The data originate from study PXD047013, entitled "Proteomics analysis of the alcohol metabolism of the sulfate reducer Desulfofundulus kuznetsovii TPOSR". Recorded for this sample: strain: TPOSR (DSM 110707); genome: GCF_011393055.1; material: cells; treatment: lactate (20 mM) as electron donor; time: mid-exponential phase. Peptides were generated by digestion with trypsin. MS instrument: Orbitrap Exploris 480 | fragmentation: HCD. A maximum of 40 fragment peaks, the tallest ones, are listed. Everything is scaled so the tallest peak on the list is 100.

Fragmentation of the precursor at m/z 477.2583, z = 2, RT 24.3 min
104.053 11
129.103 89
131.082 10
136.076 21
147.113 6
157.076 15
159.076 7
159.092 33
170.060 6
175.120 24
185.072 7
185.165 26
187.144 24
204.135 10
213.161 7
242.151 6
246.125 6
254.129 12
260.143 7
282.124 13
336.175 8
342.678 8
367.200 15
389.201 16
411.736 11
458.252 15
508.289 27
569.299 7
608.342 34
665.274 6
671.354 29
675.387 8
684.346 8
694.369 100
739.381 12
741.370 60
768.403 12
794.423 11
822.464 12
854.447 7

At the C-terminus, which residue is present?
Arginine, i.e. R.

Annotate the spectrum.
imm M 104.053
imm W 159.092
y1 175.120
b2 260.143
y6++ 411.736
y4 508.289
y5 694.369
y6 822.464

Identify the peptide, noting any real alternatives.
MKWSFVR
P(correct): 0.95

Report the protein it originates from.
NADH-quinone oxidoreductase subunit NuoF (nuoF, A0A6N7IMZ9, Desulfofundulus thermobenzoicus), residues 229 to 235; the same sequence is also encoded elsewhere (other genes: 1).

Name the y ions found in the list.
y1, y4, y5 and y6.

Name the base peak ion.
The ion y5 gives the peak at m/z 694.369; it corresponds to the last 5 residues (WSFVR), charge 1+.

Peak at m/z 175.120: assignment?
m/z 175.120: y1, the last residue (R), charge 1+.